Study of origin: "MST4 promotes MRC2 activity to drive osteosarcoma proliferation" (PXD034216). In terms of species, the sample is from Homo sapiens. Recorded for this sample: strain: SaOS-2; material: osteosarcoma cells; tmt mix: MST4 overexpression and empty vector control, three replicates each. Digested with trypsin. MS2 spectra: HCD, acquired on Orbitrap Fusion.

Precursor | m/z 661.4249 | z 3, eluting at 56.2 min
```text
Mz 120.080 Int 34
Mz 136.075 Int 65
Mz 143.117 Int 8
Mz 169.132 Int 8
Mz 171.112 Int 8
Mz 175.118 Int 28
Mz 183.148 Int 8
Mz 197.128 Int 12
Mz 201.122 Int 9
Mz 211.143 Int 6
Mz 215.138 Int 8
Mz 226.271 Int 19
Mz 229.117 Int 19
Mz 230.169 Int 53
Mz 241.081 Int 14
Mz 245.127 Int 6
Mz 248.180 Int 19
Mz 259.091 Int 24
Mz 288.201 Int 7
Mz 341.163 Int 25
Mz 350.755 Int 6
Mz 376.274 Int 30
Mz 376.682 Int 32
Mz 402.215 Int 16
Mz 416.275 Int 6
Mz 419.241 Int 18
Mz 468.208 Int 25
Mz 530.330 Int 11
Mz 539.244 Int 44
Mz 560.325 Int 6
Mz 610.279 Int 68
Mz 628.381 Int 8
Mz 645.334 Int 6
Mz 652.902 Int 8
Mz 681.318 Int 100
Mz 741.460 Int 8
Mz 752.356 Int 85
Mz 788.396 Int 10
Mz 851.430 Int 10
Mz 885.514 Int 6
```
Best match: [+229.1629]-K[+229.1629]LMVEPLQAILIR, probability 90%
Mods: a TMT 6/10/11-plex tag on the N-terminus and a TMT 6/10/11-plex tag on K1
Formula: C86[13C]8H166N20[15N]2O21S
Calculated monoisotopic mass: 1981.2528 Da
Precursor error: +0.1 ppm
Bond coverage: 5 of 12
From protein: Cullin-2 (CUL2, Q13617)
Taxon: Homo sapiens
Precursor neutral mass: 1981.253 Da
Stretches of unproven order: K1-L2, V4-E5, P6-L11
Peak labels:
ion	m/z
y1	175.118
intact tag	230.169
y2	288.201
b2^2	350.755
b3^2	416.275
b5^2	530.330